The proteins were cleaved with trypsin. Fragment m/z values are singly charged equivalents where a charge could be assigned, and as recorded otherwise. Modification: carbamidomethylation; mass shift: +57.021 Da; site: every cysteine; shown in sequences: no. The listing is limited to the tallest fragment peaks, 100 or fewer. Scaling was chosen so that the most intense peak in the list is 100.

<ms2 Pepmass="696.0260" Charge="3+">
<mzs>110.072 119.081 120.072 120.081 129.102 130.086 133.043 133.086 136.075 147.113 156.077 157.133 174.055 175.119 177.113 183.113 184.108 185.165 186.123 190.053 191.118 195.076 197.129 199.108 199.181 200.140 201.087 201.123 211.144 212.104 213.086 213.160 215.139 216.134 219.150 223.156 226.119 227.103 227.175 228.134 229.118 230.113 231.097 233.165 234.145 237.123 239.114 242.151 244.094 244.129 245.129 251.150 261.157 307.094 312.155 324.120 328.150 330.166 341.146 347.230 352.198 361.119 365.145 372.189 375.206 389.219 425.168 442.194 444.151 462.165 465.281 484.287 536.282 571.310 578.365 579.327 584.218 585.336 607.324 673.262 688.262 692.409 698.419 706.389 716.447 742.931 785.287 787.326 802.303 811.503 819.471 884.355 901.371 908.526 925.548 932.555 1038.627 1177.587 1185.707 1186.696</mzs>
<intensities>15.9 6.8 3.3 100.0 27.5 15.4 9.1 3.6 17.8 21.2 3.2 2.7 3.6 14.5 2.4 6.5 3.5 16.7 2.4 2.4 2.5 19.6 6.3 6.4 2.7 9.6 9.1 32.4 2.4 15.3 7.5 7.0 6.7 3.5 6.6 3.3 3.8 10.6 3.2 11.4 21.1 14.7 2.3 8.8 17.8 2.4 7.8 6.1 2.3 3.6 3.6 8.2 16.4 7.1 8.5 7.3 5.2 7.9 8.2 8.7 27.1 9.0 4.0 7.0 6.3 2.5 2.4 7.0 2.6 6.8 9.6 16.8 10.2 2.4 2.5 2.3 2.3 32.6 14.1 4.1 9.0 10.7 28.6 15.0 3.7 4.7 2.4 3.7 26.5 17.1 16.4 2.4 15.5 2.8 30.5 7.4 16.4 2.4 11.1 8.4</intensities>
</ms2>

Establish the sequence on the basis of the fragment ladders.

The 3+ precursor at m/z 696.0260 corresponds to a neutral mass of 2085.056 Da.

The y-ion series, read from the C-terminus, with a start of 19.018 (water plus a proton):
y1 147.113: +128.095 = K
y2 234.145: +87.032 = S
y3 347.230: +113.085 = L/I
y4 484.287: +137.057 = H
y5 585.336: +101.049 = T
y6 698.419: +113.083 = L/I
y7 811.503: +113.084 = L/I
y8 925.548: +114.045 = N
y9 1038.627: +113.079 = L/I
y10 1185.707: +147.080 = F
From the last y ion up to MH+: 900.36 = a gap, left open

b series | from N-terminus | start H+ (1.007):
b2 212.104: +211.097 = perhaps N + P (order unknown)
b3 341.146: +129.042 = E
b4 442.194: +101.048 = T
b6 673.262: +231.068 = perhaps A + C(+57.02) (order unknown)
b7 802.303: +129.041 = E
b8 901.371: +99.068 = V

Putting the steps together: [gap 211.097]ET[gap 231.068]EVFLNLLTHLSK. This is not a full sequence. Any L could be I.

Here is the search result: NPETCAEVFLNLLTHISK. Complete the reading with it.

NP weighs 211.096, for the gap of 211.097.
C[Carbamidomethyl]A weighs 231.068, for the gap of 231.068.
Its calculated mass is 2085.056 Da, and the precursor gives 2085.056.

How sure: 0.99
Ions assigned: 110.07 imm. H | 120.08 imm. F | 129.10 y1-H2O | 130.09 y1-NH3 | 133.04 imm. C(cam) | 147.11 y1 | 183.11 int(IS-H2O) | 184.11 a2 | 195.08 b2-NH3 | 197.13 int(LT-H2O) | 199.11 int(PE-CO) | 199.18 int(LL-CO) | 200.14 int(LN-CO) | 201.09 int(AE) | 201.12 int(IS) | 212.10 b2 | 213.09 int(ET-H2O) | 215.14 int(LT) | 216.13 y2-H2O | 223.16 int(HI-CO) | 227.10 int(PE) | 227.18 int(LL) | 228.13 int(LN) | 229.12 int(EV) | 231.10 int(ET) | 234.15 y2 | 239.11 int(TH) | 251.15 int(HI) | 324.12 b3-NH3 | 328.15 int(PET) | 341.15 b3 | 347.23 y3 | 352.20 int(LTH) | 361.12 int(CAE) | 375.21 int(FLN) | 425.17 b4-NH3 | 442.19 b4 | 462.17 int(ETCA) | 465.28 int(LLTH) | 484.29 y4 | 584.22 b5-H2O | 585.34 y5 | 673.26 b6 | 688.26 int(PETCAE) | 698.42 y6 | 742.93 y13²⁺ | 802.30 b7 | 811.50 y7 | 884.36 b8-NH3 | 901.37 b8 | 908.53 y8-NH3 | 925.55 y8 | 1038.63 y9 | 1185.71 y10